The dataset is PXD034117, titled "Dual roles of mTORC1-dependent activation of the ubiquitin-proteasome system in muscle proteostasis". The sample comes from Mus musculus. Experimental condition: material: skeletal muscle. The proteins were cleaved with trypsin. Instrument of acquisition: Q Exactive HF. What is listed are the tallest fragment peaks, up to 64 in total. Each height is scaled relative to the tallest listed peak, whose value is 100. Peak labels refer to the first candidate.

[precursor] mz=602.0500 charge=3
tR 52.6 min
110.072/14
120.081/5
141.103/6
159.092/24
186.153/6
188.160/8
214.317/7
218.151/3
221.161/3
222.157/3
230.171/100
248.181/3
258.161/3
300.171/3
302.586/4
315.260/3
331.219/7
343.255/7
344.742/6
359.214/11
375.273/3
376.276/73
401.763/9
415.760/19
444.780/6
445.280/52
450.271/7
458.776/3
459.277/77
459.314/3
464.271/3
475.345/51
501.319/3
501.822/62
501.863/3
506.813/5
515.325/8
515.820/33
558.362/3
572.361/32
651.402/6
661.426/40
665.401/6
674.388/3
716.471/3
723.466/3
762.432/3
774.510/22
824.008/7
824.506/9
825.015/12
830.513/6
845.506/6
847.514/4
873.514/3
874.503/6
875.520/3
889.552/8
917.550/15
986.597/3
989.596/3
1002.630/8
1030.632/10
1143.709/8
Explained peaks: 159.092 (imm W) | 230.171 (whole tag) | 300.171 (internal-LW) | 331.219 (y3²⁺) | 359.214 (b1) | 376.276 (y1) | 415.760 (b3²⁺) | 450.271 (b4-H2O²⁺) | 459.277 (b4²⁺) | 475.345 (y2) | 506.813 (b5-H2O²⁺) | 515.820 (b5²⁺) | 572.361 (b6²⁺) | 661.426 (y3) | 665.401 (b7²⁺) | 716.471 (b2) | 723.466 (y8²⁺) | 774.510 (y4) | 830.513 (b3) | 889.552 (a4) | 917.550 (b4) | 1002.630 (a5) | 1030.632 (b5) | 1143.709 (b6)
Assignment: (+229.16)-EK(+229.16)NSILWVK(+229.16) (prob. 99%)
Monoisotopic mass: 1803.1227 Da; Precursor error: +3.0 ppm; Matched intensity: 65%; Protein's organism: Mus musculus; Measured neutral mass: 1803.128 Da